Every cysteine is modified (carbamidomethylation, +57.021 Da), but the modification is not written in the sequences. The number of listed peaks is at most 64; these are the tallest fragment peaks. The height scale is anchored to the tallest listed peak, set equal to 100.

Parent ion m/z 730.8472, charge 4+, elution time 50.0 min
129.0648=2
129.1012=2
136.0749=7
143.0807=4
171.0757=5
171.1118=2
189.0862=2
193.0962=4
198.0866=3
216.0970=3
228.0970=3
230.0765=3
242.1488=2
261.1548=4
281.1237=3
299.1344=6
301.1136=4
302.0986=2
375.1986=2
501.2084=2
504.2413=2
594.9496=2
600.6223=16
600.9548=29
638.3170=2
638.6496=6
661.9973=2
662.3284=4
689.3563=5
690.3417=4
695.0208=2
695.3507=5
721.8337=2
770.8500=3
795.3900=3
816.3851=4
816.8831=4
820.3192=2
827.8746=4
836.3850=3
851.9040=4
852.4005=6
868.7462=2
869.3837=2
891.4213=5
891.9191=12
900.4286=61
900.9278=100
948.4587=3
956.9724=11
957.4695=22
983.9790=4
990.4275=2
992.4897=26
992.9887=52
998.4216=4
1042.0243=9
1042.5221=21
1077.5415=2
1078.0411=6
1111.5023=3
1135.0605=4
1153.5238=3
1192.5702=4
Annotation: y2 +NK (261.15) | y6 (690.34) | y15 2+ (816.88) | y16 2+ +A (852.40) | y17 2+ +P (900.93) | y17 3+ (600.95) | y18 2+ +L (957.47) | y18 3+ (638.65) | y19 2+ +A (992.99) | y19 3+ (662.33) | y20 2+ +V (1042.52) | y20 3+ (695.35) | y21 2+ +A (1078.04) | y22 2+ +N (1135.06) | y23 2+ +D (1192.57) | y23 3+ (795.39) | y25 3+ +GY (868.75) | b2 +GA (129.06) | b3 +S (216.10) | y1-H2O (129.10) | y17-H2O 2+ (891.92) | y18-H2O 2+ (948.46) | y19-H2O 2+ (983.98) | b3-H2O (198.09) | b4-H2O (299.13) | b9-NH3 (820.32) | b11-NH3 (990.43) | internal ST-H2O (171.08) | internal AV (171.11) | internal ST (189.09) | internal DN (230.08) | internal DNA (301.11) | internal GDE (302.10) | imm Y (136.07)
Leading candidate: GASTGYDNAVALPAGGRGDEEELGKEN[Deamidated]NK (60%); alternatively GASTGYDN[Deamidated]AVALPAGGRGDEEELGKENNK (15%); alternatively GASTGYDNAVALPAGGRGDEEELGKENN[Deamidated]K (10%)

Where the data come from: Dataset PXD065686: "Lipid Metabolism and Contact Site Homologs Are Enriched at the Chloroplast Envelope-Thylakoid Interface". Sample organism: Lathyrus oleraceus. Conditions of this sample: material: chloroplast membrane fraction; extract: sucrose gradient membrane fraction, in-gel tryptic digest. Proteolytic enzyme: trypsin. Recorded on Orbitrap Eclipse.